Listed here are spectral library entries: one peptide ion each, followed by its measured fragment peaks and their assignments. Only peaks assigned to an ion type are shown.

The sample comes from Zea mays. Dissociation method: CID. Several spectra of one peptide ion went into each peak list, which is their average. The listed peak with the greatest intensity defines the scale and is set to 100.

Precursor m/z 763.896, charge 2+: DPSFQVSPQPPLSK
282.10|14% (b3-H2O)
300.11|18% (b3)
419.18|10% (a4)
429.17|25% (b4-H2O)
444.27|15% (y4)
447.18|16% (b4)
541.33|100% (y5)
575.24|55% (b5)
674.30|62% (b6)
706.37|12% (y13^2)
706.87|13% (y13^2 13C)
743.32|11% (b7-H2O)
754.89|15% (prec-H2O^2)
755.39|25% (prec-H2O^2 13C)
755.89|30% (prec-H2O^2 13C2)
761.34|33% (b7)
766.43|61% (y7)
853.47|99% (y8)
952.53|53% (y9)
986.44|27% (b9)
1080.59|37% (y10)
1227.66|10% (y11)
Assignment confidence: firm, 99%